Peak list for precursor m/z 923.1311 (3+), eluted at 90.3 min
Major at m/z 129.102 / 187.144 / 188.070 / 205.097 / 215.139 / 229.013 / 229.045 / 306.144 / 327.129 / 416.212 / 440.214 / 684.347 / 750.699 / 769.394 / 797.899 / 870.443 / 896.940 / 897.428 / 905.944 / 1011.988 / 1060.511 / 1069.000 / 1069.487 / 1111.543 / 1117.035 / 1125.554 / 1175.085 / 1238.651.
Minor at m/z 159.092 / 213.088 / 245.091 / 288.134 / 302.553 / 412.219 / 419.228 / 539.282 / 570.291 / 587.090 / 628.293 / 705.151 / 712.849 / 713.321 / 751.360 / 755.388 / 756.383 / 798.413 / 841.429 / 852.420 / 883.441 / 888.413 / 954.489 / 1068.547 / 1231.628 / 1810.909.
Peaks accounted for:
y_1 +W	205.097
y_2 +T	306.144
y_3 +I	419.228
b_4	416.212
b_6 +PD	628.293
b_7 +K	756.383
b_8 +N	870.443
b_10 +PT	1068.547
b_11++ +A	570.291
b_12 +V	1238.651
b_13++ +E	684.347
b_14++ +G	712.849
b_15++ +L	769.394
b_16++ +G	797.899
b_17++ +S	841.429
b_18 +E	1810.909
b_18++	905.944
b_19++ +P	954.489
b_20++ +D	1011.988
b_21++ +N	1069.000
b_22++ +L	1125.554
b_23++ +V	1175.085
b_24++ +I	1231.628
y_2-H2O	288.134
b_8-H2O	852.420
b_18-H2O++	896.940
b_18-NH3++	897.428
b_21-NH3++	1060.511
b_22-NH3++	1117.035
int. IT-CO	187.144
int. PD	213.088
int. IT	215.139
int. PDN	327.129
int. PDNL	440.214
int. PDNLV	539.282
imm(W)	159.092
Matches:
  KASEPDKNPTAVEGLGSEPDNLVITW 99%
Cleavages seen: 20 of 25
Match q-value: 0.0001
Species: Homo sapiens
Observed mass: 2766.371 Da
Residues whose order the peaks leave open: K1-E4, P5-D6, P9-T10

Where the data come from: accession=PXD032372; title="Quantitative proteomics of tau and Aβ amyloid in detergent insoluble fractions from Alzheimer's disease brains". The sample was sourced from Homo sapiens. Recorded for this sample: material: frontal cortex; clinical group: Alzheimer's disease. Digest: Lys-N. Acquisition details: instrument Orbitrap Eclipse, fragmentation HCD.